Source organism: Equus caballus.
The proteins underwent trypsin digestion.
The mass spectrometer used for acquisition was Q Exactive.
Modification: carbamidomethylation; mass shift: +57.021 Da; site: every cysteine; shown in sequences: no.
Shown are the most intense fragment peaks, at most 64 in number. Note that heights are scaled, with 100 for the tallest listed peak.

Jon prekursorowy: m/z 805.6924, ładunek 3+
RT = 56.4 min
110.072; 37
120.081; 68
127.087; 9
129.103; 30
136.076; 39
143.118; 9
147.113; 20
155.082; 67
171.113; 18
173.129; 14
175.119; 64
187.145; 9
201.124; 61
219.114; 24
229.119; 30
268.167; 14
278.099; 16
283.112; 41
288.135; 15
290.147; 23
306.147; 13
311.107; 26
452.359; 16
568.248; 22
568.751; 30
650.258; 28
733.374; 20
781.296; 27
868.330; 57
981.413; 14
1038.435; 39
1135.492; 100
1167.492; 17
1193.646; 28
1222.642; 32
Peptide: M[+15.9949]YSVNGHAFGSLPGLSMCAEDR, probability 90%
PTMs: oxidation on M1
Formula: C101H155N29O34S3
Monoisotopic mass: 2414.0453 Da
Precursor error: +4.2 ppm
Share of listed intensity explained: 79%
Cleavages seen: 10 of 21
Protein match: Ceruloplasmin (CP, F6PQ46)
Position in protein: 258-279
Peak annotations:
110.072; 37 <immonium H>
120.081; 68 <immonium F>
127.087; 9 <int. PG-CO>
129.103; 30 <n/a>
136.076; 39 <immonium Y>
143.118; 9 <int. GL-CO>
147.113; 20 <n/a>
155.082; 67 <int. PG>
171.113; 18 <int. GL>
173.129; 14 <int. SL-CO>
175.119; 64 <y1>
187.145; 9 <n/a>
201.124; 61 <int. SL>
219.114; 24 <int. AF>
229.119; 30 <n/a>
268.167; 14 <int. LPG>
278.099; 16 <n/a>
283.112; 41 <a2>
288.135; 15 <n/a>
290.147; 23 <y2>
306.147; 13 <n/a>
311.107; 26 <b2>
452.359; 16 <n/a>
568.248; 22 <y10²⁺>
568.751; 30 <y10²⁺ isotope>
650.258; 28 <y5>
733.374; 20 <n/a>
781.296; 27 <y6>
868.330; 57 <y7>
981.413; 14 <y8>
1038.435; 39 <y9>
1135.492; 100 <y10>
1167.492; 17 <b11>
1193.646; 28 <n/a>
1222.642; 32 <n/a>